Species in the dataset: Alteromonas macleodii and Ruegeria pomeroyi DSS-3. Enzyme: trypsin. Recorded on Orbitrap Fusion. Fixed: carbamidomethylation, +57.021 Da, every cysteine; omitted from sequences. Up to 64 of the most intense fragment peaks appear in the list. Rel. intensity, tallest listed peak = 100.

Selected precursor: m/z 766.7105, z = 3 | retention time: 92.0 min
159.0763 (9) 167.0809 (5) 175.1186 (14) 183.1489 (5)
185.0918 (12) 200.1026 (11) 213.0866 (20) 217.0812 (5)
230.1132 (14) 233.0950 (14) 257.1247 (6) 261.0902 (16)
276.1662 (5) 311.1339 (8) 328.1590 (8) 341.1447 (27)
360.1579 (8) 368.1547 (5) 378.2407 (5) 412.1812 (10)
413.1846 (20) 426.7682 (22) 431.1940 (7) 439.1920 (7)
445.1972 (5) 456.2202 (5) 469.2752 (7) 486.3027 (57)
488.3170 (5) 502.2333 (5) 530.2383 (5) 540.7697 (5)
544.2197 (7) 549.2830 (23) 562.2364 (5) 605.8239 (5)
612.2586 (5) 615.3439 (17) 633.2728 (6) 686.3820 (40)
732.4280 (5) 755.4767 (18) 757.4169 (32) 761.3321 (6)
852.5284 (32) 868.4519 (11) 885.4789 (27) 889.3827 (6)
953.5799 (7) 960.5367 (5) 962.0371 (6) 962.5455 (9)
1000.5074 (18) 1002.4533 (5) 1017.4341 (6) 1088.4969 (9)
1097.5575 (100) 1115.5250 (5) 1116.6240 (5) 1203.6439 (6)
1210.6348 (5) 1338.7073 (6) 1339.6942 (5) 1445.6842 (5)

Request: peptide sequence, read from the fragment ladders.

The precursor is at m/z 766.7105, its charge is 3+, and its neutral mass is 2297.110 Da.

Series: y; read from: C-terminus; start: water plus a proton (19.018):
y1 175.1186: +156.1008 = R
y2 276.1662: +101.0476 = T
y4 486.3027: +210.1365 = a mass that would fit L/I + P
y5 615.3439: +129.0412 = E
y6 686.3820: +71.0381 = A
y7 757.4169: +71.0349 = A
y8 885.4789: +128.0620 = Q
y9 1000.5074: +115.0285 = D
y10 1097.5575: +97.0501 = P
y11 1210.6348: +113.0773 = L/I
y(n) 1338.7073: +128.0725 = a mass that would fit Q, or A + G
MH+ exceeds the last y ion by 959.41, corresponding to a gap (residues unknown)

b-ion ladder, read starting at the N-terminus, from a single proton (1.007):
b2 261.0902: +260.0829 = a mass that would fit E + M
b3 360.1579: +99.0677 = V
b4 431.1940: +71.0361 = A
b5 562.2364: +131.0424 = M
b6 633.2728: +71.0364 = A
b7 761.3321: +128.0593 = Q
b8 889.3827: +128.0506 = Q

Given the precursor mass, the b ion at 889.3827 and the y ion at 1338.7073 break bonds that are 71.03 apart: A

Partial sequence: (260.0829 Da)VAMAQQA(128.0725 Da)LPDQAAE(210.1365 Da)TR. Read L as L or I.

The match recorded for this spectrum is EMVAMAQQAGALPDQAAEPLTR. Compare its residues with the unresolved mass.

260.0829 = EM (calculated 260.083)
128.0725 = GA (calculated 128.059)
210.1365 = PL (calculated 210.137)
The whole peptide comes to 2297.114 Da, against 2297.110 measured.

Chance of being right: 0.99
Fragment matches: y1 175.12 | int(PD-CO) 185.09 | int(AQ) 200.10 | int(PD) 213.09 | a2 233.10 | int(QQ) 257.12 | b2 261.09 | y2 276.17 | int(AQQ) 328.16 | int(PDQ) 341.14 | b3 360.16 | int(PDQA) 412.18 | b4-H2O 413.18 | b4 431.19 | y4-NH3 469.28 | y4 486.30 | y10-NH3++ 540.77 | b5-H2O 544.22 | y10++ 549.28 | b5 562.24 | y11++ 605.82 | int(PDQAAE) 612.26 | y5 615.34 | b6 633.27 | y6 686.38 | y7 757.42 | b7 761.33 | y8-NH3 868.45 | y8 885.48 | b8 889.38 | y9 1000.51 | y10 1097.56 | y11 1210.63 | y13 1338.71
Probably mixed in: SASEGDADRLITQTPPAVLVTR, 3+, precursor 766.40. Ions: b2 159.08 | y4 488.32 | y7 755.48 | y8 852.53 | y9 953.58 | b10 1002.45 | b11 1115.53 | b14 1445.68